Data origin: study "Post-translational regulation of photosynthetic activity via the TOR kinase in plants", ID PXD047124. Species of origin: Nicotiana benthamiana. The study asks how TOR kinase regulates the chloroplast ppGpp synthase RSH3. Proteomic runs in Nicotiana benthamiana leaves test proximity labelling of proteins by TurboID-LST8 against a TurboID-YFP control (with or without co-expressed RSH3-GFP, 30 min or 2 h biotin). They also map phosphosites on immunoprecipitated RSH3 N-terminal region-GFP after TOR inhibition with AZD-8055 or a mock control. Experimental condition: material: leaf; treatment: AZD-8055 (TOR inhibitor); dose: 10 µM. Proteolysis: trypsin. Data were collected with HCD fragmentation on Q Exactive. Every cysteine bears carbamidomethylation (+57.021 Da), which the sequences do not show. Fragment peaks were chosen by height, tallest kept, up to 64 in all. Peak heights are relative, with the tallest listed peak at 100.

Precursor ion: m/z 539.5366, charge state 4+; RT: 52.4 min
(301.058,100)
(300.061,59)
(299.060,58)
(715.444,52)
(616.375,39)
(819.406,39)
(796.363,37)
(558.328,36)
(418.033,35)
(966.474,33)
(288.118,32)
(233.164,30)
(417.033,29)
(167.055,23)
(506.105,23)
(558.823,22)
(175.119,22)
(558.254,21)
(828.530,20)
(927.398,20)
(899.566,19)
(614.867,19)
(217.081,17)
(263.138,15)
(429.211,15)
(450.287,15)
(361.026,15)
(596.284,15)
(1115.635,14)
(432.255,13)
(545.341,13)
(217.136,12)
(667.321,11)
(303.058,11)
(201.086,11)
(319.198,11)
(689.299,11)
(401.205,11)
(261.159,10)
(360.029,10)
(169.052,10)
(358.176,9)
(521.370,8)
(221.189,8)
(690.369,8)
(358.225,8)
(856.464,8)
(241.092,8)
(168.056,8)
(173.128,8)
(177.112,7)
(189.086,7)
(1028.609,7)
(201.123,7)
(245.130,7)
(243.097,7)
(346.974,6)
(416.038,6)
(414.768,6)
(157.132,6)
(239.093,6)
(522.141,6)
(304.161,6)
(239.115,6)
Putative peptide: unassigned
Precursor neutral mass: 2154.117 Da